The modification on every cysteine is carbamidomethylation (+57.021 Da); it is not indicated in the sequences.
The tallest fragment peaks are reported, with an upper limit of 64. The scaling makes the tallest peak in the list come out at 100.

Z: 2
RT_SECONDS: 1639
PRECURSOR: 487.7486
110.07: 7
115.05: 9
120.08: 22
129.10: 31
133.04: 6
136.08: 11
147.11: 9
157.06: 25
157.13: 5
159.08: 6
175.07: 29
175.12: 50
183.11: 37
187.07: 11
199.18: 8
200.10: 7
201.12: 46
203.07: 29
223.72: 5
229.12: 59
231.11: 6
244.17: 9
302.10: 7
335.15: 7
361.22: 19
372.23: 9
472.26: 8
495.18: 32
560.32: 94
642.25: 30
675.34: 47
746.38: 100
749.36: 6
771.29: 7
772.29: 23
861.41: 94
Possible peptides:
1. LDADAQSVR, 99%
Elemental formula: C39H67N13O16 | Monoisotopic mass: 973.4829 Da | Precursor error: -0.2 ppm | Share of listed intensity explained: 60% | Bonds covered: 6 of 8 | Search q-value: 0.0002 | Protein: Aspartate aminotransferase (LOC101244012, A0A3Q7I4P2) | Order taken from the database: A5-Q6, S7-V8
Marked peaks: 159.08 internal DA-CO, 175.12 y1, 187.07 internal DA, 200.10 internal AQ, 201.12 a2, 229.12 b2, 302.10 internal DAD, 361.22 y3, 472.26 y4-NH3, 560.32 y5, 675.34 y6, 746.38 y7, 861.41 y8

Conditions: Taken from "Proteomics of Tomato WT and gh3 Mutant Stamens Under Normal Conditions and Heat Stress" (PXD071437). Sample from Solanum lycopersicum. Sample details: strain: Micro-Tom; material: stamens from 10 mm floral buds. The digest was prepared with trypsin. Acquisition instrument: Q Exactive.